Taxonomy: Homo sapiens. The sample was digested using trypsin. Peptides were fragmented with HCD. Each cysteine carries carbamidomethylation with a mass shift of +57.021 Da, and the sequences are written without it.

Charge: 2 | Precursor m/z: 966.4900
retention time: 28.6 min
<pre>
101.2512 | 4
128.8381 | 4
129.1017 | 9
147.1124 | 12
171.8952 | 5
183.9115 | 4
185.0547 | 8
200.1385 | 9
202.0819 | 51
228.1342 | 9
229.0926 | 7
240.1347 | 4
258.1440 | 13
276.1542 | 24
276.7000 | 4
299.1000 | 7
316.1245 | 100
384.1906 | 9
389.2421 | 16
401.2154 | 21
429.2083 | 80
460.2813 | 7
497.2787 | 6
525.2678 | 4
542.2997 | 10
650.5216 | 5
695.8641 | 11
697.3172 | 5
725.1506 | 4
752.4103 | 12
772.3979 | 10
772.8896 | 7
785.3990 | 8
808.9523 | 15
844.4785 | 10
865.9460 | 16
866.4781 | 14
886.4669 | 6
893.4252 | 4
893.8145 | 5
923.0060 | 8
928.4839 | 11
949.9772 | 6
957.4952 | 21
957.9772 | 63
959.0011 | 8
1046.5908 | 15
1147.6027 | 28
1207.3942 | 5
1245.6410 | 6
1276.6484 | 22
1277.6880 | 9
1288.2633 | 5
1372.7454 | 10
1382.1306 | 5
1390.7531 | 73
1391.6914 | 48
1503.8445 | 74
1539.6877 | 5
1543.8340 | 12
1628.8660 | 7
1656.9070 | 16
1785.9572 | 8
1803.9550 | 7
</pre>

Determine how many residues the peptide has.
Number of residues: 17.

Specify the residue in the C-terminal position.
It is lysine (K).

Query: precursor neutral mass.
Take the m/z, subtract 1.00728, multiply what remains by 2, and you get 1930.965 Da.

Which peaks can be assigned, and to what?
{"129.1017": "y1-H2O", "147.1124": "y1", "185.0547": "b2-NH3", "200.1385": "internal-NI-CO", "202.0819": "b2", "228.1342": "internal-NI", "229.0926": "internal-NN", "258.1440": "y2-H2O", "276.1542": "y2", "299.1000": "b3-NH3", "316.1245": "b3", "389.2421": "y3", "401.2154": "a4", "429.2083": "b4", "460.2813": "y4", "525.2678": "b5-NH3", "542.2997": "b5", "865.9460": "y15++", "893.4252": "b16++", "928.4839": "y8-NH3", "957.4952": "parent-H2O++", "957.9772": "parent-NH3++", "1147.6027": "y10", "1276.6484": "y11"}

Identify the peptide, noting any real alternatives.
SNNIINETTTRNNALEK (near certain)

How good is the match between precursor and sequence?
Compared with the calculated m/z (966.4927), the error amounts to -2.8 ppm.

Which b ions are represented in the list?
b2, b3, b4, b5 and b16.

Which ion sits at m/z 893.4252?
Peak m/z 893.4252 -> b16++: the first 16 residues (SNNIINETTTRNNALE), charge 2+.